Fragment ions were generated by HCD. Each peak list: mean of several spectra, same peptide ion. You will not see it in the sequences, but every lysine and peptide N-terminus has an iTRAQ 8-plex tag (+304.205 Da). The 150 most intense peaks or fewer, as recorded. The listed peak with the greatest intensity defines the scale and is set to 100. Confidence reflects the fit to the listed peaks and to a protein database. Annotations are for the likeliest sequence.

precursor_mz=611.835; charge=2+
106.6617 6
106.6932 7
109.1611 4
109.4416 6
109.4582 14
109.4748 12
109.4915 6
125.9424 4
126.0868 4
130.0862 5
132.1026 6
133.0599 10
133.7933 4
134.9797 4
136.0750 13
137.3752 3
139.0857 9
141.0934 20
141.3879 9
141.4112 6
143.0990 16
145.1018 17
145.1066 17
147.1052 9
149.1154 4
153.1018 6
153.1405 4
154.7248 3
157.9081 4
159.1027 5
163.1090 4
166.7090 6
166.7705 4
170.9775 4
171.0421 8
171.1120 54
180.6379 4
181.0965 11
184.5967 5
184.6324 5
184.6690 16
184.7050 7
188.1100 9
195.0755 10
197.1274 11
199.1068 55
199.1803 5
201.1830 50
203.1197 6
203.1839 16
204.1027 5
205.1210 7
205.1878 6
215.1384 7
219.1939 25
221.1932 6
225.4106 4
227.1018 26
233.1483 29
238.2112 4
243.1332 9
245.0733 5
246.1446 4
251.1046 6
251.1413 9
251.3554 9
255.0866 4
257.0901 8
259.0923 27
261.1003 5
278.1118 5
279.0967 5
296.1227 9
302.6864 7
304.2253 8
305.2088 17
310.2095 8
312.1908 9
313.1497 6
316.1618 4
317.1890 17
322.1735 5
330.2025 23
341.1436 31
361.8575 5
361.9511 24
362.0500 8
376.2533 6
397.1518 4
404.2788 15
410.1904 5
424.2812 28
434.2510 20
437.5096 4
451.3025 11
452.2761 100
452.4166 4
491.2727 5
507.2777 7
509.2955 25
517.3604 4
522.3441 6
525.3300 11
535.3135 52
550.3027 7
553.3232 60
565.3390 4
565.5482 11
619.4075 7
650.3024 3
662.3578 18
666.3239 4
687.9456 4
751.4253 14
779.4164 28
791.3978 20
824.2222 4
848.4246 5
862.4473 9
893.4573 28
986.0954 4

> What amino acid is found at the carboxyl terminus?
Leucine or isoleucine, L/I.

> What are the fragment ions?
132.1026 y_1 | 233.1483 y_2 | 330.2025 y_3 | 452.2761 b_1 | 553.3232 b_2 | 779.4164 b_4 | 893.4573 b_5 | 215.1384 y_2-H2O | 312.1908 y_3-H2O | 535.3135 b_2-H2O | 424.2812 a_1 | 525.3300 a_2 | 751.4253 a_4 | 313.1497 internal NPT | 341.1436 internal PEN | 305.2088 tag ion

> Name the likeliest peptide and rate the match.
FTPENPTL - 0.99

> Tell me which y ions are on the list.
y1, y2 and y3.

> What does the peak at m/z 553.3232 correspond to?
m/z: 553.3232 | Ion: b_2 | Description: the first 2 residues (FT), charge 1+

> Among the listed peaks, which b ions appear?
b1, b2, b4 and b5.